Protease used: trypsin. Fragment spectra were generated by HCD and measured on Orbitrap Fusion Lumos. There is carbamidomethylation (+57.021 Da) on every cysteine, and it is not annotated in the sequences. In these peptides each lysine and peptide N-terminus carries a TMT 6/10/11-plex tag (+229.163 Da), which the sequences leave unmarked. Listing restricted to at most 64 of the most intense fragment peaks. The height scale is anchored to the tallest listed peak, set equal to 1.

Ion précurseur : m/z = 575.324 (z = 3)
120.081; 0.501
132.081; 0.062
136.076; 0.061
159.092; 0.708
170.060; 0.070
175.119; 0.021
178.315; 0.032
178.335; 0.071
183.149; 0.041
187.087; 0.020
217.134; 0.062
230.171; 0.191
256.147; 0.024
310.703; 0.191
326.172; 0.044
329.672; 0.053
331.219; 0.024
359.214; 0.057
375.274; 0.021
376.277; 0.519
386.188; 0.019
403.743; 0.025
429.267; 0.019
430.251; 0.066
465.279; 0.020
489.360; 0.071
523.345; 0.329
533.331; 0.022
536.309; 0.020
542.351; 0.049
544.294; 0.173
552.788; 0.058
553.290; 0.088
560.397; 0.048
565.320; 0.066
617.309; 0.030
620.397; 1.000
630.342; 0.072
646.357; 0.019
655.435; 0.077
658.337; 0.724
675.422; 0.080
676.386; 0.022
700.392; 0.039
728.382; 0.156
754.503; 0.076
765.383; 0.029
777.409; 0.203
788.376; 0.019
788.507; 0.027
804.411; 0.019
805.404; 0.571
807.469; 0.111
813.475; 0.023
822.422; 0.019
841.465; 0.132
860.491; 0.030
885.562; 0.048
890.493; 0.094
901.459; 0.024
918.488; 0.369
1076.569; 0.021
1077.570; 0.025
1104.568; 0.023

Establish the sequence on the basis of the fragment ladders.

The precursor, m/z 575.324 with charge state 3+, has neutral mass 1722.950 Da.

Start at 19.018 (water plus a proton) and follow the y series from the C-terminus:
y1 376.277: +357.259 = K(+229.16)
y2 523.345: +147.068 = F
y3 620.397: +97.052 = P
Spacing between the final y ion and MH+: 1103.56 = an unresolved gap

b series read N-terminus first; origin at a proton (1.007):
b1 359.214: +358.207 = E with the terminal +229.16
b2 430.251: +71.037 = A
b3 544.294: +114.043 = N
b4 658.337: +114.043 = N
b5 805.404: +147.067 = F
b6 918.488: +113.084 = L/I
b7 1104.568: +186.080 = W
The gap from the last b ion to the whole peptide (MH+, less water) is 601.38, which corresponds to an unresolved gap

The peptide in the match is EANNFLWPFK, at 1722.950 Da by calculation. Note that the steps do not separate L from I.

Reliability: very high
Peak assignments: 620.397 (y3), 658.337 (b4), 159.092 (immonium W), 805.404 (b5), 376.277 (y1), 120.081 (immonium F), 918.488 (b6), 523.345 (y2), 777.409 (a5), 230.171 (cleaved tag), 310.703 (y3 2+), 544.294 (b3), 890.493 (a6), 630.342 (a4), 430.251 (b2), 359.214 (b1), 403.743 (y4 2+), 1077.570 (a7 13C), 901.459 (b6-NH3), 331.219 (a1), 1104.568 (b7), 1076.569 (a7), 788.376 (b5-NH3)